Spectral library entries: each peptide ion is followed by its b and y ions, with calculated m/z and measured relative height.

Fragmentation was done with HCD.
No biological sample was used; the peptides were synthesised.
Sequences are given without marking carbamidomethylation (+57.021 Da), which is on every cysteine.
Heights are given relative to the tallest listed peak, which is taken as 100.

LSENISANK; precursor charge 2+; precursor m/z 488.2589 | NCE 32
[147.113, 8] <y1>
[201.123, 34] <b2>
[261.156, 28] <y2>
[330.166, 2] <b3>
[332.193, 24] <y3>
[419.225, 71] <y4>
[444.209, 13] <b4>
[532.309, 23] <y5>
[557.293, 3] <b5>
[646.352, 44] <y6>
[775.394, 57] <y7>
[862.427, 100] <y8>

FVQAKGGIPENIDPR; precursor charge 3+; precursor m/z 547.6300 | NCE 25
[175.119, 2] <y1>
[247.144, 12] <b2>
[272.172, 100] <y2>
[375.203, 7] <b3>
[387.199, 3] <y3>
[420.714, 22] <y7 2+>
[446.240, 3] <b4>
[500.283, 4] <y4>
[514.282, 1] <b10 2+>
[571.304, 2] <b11 2+>
[574.335, 1] <b5>
[598.325, 1] <y11 2+>
[614.326, 11] <y5>
[633.844, 4] <y12 2+>
[688.378, 6] <b7>
[697.873, 19] <y13 2+>
[743.368, 5] <y6>
[747.407, 3] <y14 2+>
[801.462, 25] <b8>
[840.421, 11] <y7>
[1027.557, 2] <b10>
[1067.548, 1] <y10>

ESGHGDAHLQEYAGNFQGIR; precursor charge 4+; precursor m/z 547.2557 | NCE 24
[175.119, 9] <y1>
[237.145, 5] <y4 2+>
[288.203, 4] <y2>
[310.679, 18] <y5 2+>
[345.224, 100] <y3>
[367.701, 2] <y6 2+>
[411.162, 1] <b4>
[442.190, 1] <b12 3+>
[465.869, 2] <b13 3+>
[473.283, 54] <y4>
[484.876, 1] <b14 3+>
[516.728, 4] <b10 2+>
[522.890, 2] <b15 3+>
[571.913, 8] <b16 3+>
[581.250, 36] <b11 2+>
[583.211, 3] <b6>
[620.352, 21] <y5>
[662.781, 40] <b12 2+>
[698.300, 47] <b13 2+>
[726.811, 44] <b14 2+>
[734.394, 4] <y6>
[783.832, 68] <b15 2+>
[791.307, 2] <b8>
[791.416, 5] <y7>
[857.366, 12] <b16 2+>
[904.391, 2] <b9>
[1032.449, 1] <b10>

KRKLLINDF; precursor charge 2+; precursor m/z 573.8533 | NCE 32
[166.086, 20] <y1>
[281.113, 20] <y2>
[285.203, 4] <b2>
[320.237, 7] <b5 2+>
[376.779, 21] <b6 2+>
[395.156, 12] <y3>
[413.298, 4] <b3>
[433.800, 36] <b7 2+>
[491.314, 100] <b8 2+>
[509.806, 3] <y8 2+>
[526.382, 13] <b4>
[639.466, 34] <b5>
[752.550, 47] <b6>
[862.503, 3] <y7>
[866.593, 20] <b7>
[981.620, 10] <b8>

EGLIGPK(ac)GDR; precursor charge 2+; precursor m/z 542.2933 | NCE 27
[175.119, 2] <y1>
[187.071, 9] <b2>
[300.155, 28] <b3>
[307.666, 6] <y5 2+>
[336.177, 14] <y6 2+>
[347.167, 6] <y3>
[392.719, 20] <y7 2+>
[413.239, 4] <b4>
[449.261, 2] <y8 2+>
[470.261, 2] <b5>
[614.326, 25] <y5>
[671.347, 100] <y6>
[784.431, 20] <y7>
[897.515, 1] <y8>

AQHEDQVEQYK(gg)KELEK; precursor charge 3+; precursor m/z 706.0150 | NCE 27
[147.113, 13] <y1>
[200.103, 21] <b2>
[276.155, 8] <y2>
[337.162, 13] <b3>
[389.239, 7] <y3>
[444.761, 3] <y6 2+>
[466.204, 6] <b4>
[469.204, 3] <b8 2+>
[518.282, 7] <y4>
[526.293, 5] <y7 2+>
[533.233, 2] <b9 2+>
[581.231, 3] <b5>
[590.322, 9] <y8 2+>
[646.377, 11] <y5>
[654.843, 6] <y9 2+>
[704.378, 5] <y10 2+>
[709.290, 14] <b6>
[768.407, 7] <y11 2+>
[808.358, 14] <b7>
[825.920, 22] <y12 2+>
[864.403, 6] <b13 2+>
[888.515, 10] <y6>
[890.442, 39] <y13 2+>
[920.945, 8] <b14 2+>
[937.401, 14] <b8>
[958.971, 100] <y14 2+>
[985.466, 13] <b15 2+>
[1051.578, 13] <y7>
[1065.460, 5] <b9>
[1179.637, 6] <y8>
[1308.679, 3] <y9>

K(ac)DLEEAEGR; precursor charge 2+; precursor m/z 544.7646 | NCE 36
[175.119, 11] <y1>
[232.140, 39] <y2>
[286.140, 74] <b2>
[361.183, 11] <y3>
[399.224, 27] <b3>
[432.220, 41] <y4>
[528.266, 2] <b4>
[561.263, 60] <y5>
[690.305, 70] <y6>
[803.389, 100] <y7>
[918.416, 76] <y8>

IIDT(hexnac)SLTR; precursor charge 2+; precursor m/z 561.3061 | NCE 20
[175.119, 3] <y1>
[227.175, 100] <b2>
[276.167, 5] <y2>
[342.202, 12] <b3>
[389.251, 2] <y3>
[476.283, 9] <y4>
[780.410, 4] <y5>
[895.437, 72] <y6>
[1008.521, 8] <y7>